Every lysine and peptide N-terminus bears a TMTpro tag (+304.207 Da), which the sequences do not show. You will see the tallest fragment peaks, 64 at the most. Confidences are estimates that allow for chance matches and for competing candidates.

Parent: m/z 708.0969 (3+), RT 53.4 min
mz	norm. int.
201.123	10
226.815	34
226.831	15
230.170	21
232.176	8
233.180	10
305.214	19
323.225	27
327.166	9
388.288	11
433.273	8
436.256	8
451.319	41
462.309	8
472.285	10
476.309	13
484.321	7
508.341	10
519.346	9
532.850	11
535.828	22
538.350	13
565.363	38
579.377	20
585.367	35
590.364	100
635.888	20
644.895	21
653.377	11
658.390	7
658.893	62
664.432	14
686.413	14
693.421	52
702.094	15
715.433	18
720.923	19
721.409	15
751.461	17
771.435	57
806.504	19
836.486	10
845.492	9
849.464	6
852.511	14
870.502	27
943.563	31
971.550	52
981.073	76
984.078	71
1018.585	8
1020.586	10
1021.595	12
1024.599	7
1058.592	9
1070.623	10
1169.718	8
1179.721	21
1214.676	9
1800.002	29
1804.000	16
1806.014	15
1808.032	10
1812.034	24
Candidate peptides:
#1 MKTTVTTSVGGK, 99%
Modified residues: only the fixed ones; Chemical formula: C74[13C]21H167N17[15N]6O27S; Calculated monoisotopic mass: 2121.2649 Da; Precursor mass error: +1.9 ppm; Share of listed intensity explained: 23%; Source protein: Polyribonucleotide nucleotidyltransferase (pnp, Q6MMS2); Location: 1-12; Residues the ladder does not order: K2-T4
Ion assignments: tag ion 305.214 | b1 436.256 | y1 451.319 | y2 508.341 | b4++ 535.828 | y3 565.363 | b5++ 585.367 | b6++ 635.888 | y4 664.432 | b7++ 686.413 | precursor-H2O+++ 702.094 | b8-H2O++ 720.923 | b8-NH3++ 721.409 | y5 751.461 | b11++ 836.486 | y6 852.511 | b5 1169.718

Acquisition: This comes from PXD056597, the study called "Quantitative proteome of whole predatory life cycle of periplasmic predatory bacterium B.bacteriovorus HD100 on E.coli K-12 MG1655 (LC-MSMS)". The sample was sourced from Bdellovibrio bacteriovorus HD100. Conditions of this sample: strain: HD100 and K-12 MG1655; material: cell pellet; genotype: wild type; medium: Ca/HEPES buffer. Enzyme used for proteolysis: trypsin. MS/MS acquired on Orbitrap Fusion Lumos.